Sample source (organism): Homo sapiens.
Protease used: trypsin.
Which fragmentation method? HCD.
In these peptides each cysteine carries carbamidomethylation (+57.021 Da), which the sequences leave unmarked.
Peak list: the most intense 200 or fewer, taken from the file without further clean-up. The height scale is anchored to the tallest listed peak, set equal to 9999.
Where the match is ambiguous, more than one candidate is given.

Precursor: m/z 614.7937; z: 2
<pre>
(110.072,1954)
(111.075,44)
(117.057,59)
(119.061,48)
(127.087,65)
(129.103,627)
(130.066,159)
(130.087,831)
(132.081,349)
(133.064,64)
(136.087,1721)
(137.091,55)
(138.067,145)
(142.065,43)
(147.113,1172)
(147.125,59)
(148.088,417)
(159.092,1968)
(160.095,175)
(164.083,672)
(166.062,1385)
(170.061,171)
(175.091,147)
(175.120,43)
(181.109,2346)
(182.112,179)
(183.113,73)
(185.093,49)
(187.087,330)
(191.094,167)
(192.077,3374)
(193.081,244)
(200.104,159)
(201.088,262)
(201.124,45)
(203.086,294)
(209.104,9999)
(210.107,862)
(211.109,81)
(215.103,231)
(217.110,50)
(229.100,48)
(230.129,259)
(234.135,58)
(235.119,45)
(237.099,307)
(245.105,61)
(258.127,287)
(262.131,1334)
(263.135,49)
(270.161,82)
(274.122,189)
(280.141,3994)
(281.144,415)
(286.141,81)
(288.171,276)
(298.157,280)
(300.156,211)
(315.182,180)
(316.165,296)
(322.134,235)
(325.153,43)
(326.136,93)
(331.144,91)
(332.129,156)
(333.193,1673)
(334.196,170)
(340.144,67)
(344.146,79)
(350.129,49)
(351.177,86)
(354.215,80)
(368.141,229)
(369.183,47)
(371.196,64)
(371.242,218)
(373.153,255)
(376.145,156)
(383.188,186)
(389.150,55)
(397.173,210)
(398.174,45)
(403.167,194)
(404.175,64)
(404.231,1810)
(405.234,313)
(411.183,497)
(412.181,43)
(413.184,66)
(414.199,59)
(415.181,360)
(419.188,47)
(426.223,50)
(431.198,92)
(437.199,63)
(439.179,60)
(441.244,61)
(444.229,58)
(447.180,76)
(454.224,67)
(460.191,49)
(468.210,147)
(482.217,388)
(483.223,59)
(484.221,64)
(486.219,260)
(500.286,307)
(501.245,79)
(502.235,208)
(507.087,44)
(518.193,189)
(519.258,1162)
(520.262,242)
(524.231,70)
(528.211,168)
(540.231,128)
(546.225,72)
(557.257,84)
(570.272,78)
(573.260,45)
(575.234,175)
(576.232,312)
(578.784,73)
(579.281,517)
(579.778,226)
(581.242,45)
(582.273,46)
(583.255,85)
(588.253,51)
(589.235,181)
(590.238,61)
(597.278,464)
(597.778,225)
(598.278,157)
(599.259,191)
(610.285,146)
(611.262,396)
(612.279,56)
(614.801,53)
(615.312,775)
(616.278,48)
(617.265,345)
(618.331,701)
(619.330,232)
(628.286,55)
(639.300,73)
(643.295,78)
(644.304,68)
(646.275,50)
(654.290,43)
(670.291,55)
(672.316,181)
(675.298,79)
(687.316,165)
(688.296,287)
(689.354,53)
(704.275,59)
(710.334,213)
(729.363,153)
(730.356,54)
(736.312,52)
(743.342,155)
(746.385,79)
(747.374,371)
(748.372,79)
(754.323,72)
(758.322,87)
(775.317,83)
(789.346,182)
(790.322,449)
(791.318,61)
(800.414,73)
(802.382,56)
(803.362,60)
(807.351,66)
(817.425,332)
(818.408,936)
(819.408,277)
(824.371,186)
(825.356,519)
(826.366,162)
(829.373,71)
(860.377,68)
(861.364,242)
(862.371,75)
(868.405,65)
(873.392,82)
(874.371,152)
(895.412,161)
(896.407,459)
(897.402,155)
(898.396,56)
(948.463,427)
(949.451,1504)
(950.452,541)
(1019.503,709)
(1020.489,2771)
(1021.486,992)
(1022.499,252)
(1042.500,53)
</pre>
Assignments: y1+ at 147.113; y2+ at 333.193; y3+ at 404.231; y4+ at 519.258; y5+ at 618.331; y6+ at 747.374; y7+ at 818.408; y8+ at 949.451; y9+ at 1020.489; y10++ at 579.281; b2+ at 209.104; b3+ at 280.141; b4+ at 411.183; b5+ at 482.217; b6+ at 611.262; b7+ at 710.334; b8+ at 825.356; b8++ at 413.184; b9+ at 896.407; y1-H2O+ at 129.103; y1-NH3+ at 130.087; y2-H2O+ at 315.182; y2-NH3+ at 316.165; y4-H2O+ at 501.245; y4-NH3+ at 502.235; y6-H2O+ at 729.363; y10-H2O++ at 570.272; b2-H2O+ at 191.094; b3-H2O+ at 262.131; b8-H2O+ at 807.351; a2+ at 181.109; a4+ at 383.188; a5+ at 454.224; a9+ at 868.405; internal AM-CO at 175.091; internal AQ(deam) at 201.088; internal AM at 203.086; internal VD at 215.103; internal AW-CO at 230.129; internal AW at 258.127; internal AMA at 274.122; internal VDA at 286.141; internal AQ(deam)V at 300.156; internal MAQ(deam) at 332.129; internal HAM at 340.144; internal Q(deam)VD at 344.146; internal DAW at 373.153; internal AMAQ(deam) at 403.167; internal AQ(deam)VD at 415.181; internal MAQ(deam)V at 431.198; H immonium at 110.072; W immonium at 159.092; H immonium isotope at 111.075; W immonium isotope at 160.095; a2+ isotope at 182.112; b2+ isotope at 210.107; b2+ 2nd isotope at 211.109; b3-H2O+ isotope at 263.135; b3+ isotope at 281.144; y2+ isotope at 334.196; y3+ isotope at 405.234; b5+ isotope at 483.223; y4+ isotope at 520.262; y10++ isotope at 579.778; y5+ isotope at 619.330; y6+ isotope at 748.372; y7+ isotope at 819.408; b8+ isotope at 826.366; b9+ isotope at 897.402; y8+ isotope at 950.452; y9+ isotope at 1021.486
What it could be: {"AHAMAQ(deam)VDAWK": "99%"}
Modified residues: deamidation on Q6
Elemental formula: C54H81N15O16S
Monoisotopic mass: 1227.5706 Da
Error: +1.8 ppm
Share of listed intensity explained: 67%
Backbone bonds with an ion: 10 of 10